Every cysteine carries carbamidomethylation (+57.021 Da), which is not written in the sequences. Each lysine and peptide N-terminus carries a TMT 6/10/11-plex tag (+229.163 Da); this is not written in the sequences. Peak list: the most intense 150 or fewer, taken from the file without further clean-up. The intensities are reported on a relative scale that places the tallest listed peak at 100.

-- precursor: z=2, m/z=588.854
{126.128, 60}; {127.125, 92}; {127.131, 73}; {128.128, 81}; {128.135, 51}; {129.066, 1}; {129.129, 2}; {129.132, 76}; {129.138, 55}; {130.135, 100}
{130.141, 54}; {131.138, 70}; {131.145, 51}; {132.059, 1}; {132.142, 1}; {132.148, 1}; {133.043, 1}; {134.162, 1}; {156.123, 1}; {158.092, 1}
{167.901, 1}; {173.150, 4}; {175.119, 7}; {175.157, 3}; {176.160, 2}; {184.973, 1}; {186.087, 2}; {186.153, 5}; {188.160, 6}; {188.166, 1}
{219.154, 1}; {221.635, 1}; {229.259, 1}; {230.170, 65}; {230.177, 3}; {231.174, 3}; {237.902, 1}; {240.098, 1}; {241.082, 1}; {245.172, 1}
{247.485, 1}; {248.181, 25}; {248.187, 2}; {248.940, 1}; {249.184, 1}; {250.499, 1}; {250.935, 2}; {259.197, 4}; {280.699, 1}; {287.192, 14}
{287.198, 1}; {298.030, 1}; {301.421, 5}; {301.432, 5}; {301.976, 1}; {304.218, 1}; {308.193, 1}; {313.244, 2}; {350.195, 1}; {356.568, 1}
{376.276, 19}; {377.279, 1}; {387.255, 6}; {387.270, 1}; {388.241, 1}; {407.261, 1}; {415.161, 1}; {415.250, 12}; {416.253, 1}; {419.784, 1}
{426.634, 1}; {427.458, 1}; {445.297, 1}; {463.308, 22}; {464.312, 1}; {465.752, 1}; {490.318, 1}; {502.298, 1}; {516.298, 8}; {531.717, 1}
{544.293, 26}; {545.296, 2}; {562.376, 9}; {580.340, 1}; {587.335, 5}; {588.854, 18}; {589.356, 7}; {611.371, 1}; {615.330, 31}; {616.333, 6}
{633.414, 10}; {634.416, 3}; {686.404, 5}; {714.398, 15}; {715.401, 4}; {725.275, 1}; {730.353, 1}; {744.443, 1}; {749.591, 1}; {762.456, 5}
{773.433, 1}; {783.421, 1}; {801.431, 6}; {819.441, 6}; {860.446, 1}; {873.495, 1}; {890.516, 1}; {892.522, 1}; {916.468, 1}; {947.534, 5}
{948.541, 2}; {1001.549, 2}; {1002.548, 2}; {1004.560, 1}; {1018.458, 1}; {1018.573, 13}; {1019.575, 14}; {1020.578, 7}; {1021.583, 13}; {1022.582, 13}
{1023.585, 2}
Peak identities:
mz,ion
376.276,y1
463.308,y2
562.376,y3
633.414,y4
762.456,y5
890.516,y6
287.192,b1
415.250,b2
544.293,b3
615.330,b4
714.398,b5
801.431,b6
445.297,y2-H2O
744.443,y5-H2O
873.495,y6-NH3
783.421,b6-H2O
259.197,a1
387.255,a2
516.298,a3
587.335,a4
686.404,a5
773.433,a6
580.340,prec-NH3^2
588.854,prec^2
230.170,intact tag
126.128,reporter ion
127.125,reporter ion
127.131,reporter ion
128.128,reporter ion
128.135,reporter ion
129.129,reporter ion
129.132,reporter ion
129.138,reporter ion
130.135,reporter ion
130.141,reporter ion
131.138,reporter ion
131.145,reporter ion
132.142,reporter ion isotope
132.148,reporter ion isotope
231.174,intact tag isotope
377.279,y1 isotope
416.253,b2 isotope
464.312,y2 isotope
545.296,b3 isotope
589.356,prec^2 isotope
616.333,b4 isotope
634.416,y4 isotope
715.401,b5 isotope
Peptide candidates:
1. GQEAVSK (confident, 99%)
Mods: only the fixed ones; Molecular formula: C45[13C]8H91N11[15N]2O16; Theoretical neutral mass: 1175.6916 Da; Explained intensity: 85%; Bond coverage: 6 of 6; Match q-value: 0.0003; Source protein: RNA-binding protein 45 (Rbm45, Q8BHN5); Location: 242-248; Species: Mus musculus; Residues whose order the peaks leave open: none

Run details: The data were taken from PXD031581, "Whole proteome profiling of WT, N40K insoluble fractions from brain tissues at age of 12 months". Sample from Mus musculus. The protease here was trypsin. Fragmentation: HCD; instrument: Q Exactive HF.